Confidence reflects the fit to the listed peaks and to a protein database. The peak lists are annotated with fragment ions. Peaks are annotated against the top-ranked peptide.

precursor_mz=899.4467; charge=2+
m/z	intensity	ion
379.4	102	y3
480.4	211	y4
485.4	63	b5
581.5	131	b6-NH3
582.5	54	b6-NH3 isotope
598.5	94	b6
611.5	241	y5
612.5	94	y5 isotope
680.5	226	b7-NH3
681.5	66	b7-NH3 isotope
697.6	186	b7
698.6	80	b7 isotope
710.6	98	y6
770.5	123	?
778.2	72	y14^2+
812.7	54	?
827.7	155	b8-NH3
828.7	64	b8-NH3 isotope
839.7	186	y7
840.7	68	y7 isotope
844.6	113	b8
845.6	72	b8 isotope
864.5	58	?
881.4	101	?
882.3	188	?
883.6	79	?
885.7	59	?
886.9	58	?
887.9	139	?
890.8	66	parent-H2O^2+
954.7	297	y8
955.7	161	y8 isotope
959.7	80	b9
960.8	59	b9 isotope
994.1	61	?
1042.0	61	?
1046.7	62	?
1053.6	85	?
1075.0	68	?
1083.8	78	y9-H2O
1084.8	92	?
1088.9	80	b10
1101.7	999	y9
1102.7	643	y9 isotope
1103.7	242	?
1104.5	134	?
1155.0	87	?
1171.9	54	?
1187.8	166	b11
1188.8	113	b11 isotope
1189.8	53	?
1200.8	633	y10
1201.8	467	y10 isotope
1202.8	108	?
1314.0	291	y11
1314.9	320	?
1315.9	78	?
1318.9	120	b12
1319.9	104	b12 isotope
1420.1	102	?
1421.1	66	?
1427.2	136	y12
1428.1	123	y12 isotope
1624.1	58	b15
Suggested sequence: NEGALLVFDEVMTGFR [99%]
Elemental formula: C80H124N20O25S
Share of listed intensity explained: 74%
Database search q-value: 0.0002
Stretches of unproven order: N1-E2, G3-A4, G14-F15

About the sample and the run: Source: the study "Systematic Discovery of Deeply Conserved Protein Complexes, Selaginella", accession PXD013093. Species sampled: Selaginella moellendorffii. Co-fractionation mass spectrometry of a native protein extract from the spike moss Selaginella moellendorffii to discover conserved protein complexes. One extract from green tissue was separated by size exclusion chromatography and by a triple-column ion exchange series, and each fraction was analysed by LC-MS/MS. Sample conditions: run type: fraction series; material: green tissue; extract: native protein extract, size exclusion chromatography; fraction: SEC fraction 23. Peptides were generated by digestion with trypsin. Recorded on Orbitrap Fusion Lumos. Expect fragment mass errors of up to 0.5 m/z.